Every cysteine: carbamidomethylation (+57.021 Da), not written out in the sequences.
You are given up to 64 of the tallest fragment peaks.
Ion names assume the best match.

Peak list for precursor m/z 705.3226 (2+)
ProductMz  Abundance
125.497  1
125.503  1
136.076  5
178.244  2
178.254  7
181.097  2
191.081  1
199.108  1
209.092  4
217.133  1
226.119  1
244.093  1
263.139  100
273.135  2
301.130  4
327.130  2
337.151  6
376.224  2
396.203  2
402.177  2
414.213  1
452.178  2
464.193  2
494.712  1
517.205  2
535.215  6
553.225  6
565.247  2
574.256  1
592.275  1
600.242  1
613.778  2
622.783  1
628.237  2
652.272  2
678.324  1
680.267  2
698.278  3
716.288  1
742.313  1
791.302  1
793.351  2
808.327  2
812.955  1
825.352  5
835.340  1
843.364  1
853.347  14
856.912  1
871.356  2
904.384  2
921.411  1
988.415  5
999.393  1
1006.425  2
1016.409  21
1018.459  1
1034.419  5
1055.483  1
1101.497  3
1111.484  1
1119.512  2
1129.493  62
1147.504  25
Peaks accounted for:
ion	m/z
y2	263.139
y3	376.224
y8	1055.483
y9 2+	592.275
b7	871.356
b8	1034.419
b9	1147.504
b9 2+	574.256
b10 2+	622.783
b2-H2O	209.092
b3-H2O	337.151
b4-H2O	452.178
b5-H2O	553.225
b6-H2O	716.288
b7-H2O	853.347
b8-H2O	1016.409
b9-H2O	1129.493
b9-H2O 2+	565.247
b10-H2O 2+	613.778
a2	199.108
a7	843.364
a8	1006.425
a9	1119.512
internal-PQ	226.119
internal-QD	244.093
internal-YH-CO	273.135
internal-YH	301.130
internal-TYH	402.177
internal-HYL	414.213
internal-YHY	464.193
internal-DTYH	517.205
internal-PQDTYH	742.313
Imm-Y	136.076
Candidates, best first:
* EPQDTYHYLPF (confident)
Modified residues: none; Molecular formula: C67H88N14O20; Calculated monoisotopic mass: 1408.6299 Da; Mass error: +0.5 ppm; Intensity explained: 82%; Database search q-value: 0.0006; Species: Homo sapiens; Precursor neutral mass: 1408.631 Da; Specificity: one end was not made by the enzyme

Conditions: Sample origin: Homo sapiens. Conditions of this sample: material: blood plasma IgG; clinical group: healthy control. Digestion protease: trypsin. Fragment spectra were generated by HCD and measured on Orbitrap Fusion Lumos.